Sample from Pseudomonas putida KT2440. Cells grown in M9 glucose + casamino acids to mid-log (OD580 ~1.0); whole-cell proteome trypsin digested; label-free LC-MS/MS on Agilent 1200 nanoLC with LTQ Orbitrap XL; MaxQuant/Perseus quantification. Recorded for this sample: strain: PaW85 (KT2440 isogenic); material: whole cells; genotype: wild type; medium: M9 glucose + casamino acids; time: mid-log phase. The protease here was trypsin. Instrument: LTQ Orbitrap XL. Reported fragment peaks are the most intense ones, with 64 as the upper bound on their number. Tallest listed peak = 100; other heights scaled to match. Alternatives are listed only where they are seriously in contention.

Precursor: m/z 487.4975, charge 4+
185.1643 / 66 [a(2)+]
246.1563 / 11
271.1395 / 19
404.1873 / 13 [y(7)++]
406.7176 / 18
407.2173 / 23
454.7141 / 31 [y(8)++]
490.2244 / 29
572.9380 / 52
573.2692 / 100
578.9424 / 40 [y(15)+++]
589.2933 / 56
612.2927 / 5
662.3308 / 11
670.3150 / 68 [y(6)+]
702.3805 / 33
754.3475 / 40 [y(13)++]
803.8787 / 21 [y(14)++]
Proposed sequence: LVQVAQREDTHGYSTSR
Conf.: fairly high
Other contenders: none found
Modifications: none
Elemental formula: C81H131N27O29
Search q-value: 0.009
Protein match: Aminotransferase (alaC, Q88PN2)
Residues: 58-74
Measured neutral mass: 1945.961 Da
Order not fixed by the main ion series: L1-V2, A5-D9, G12-R17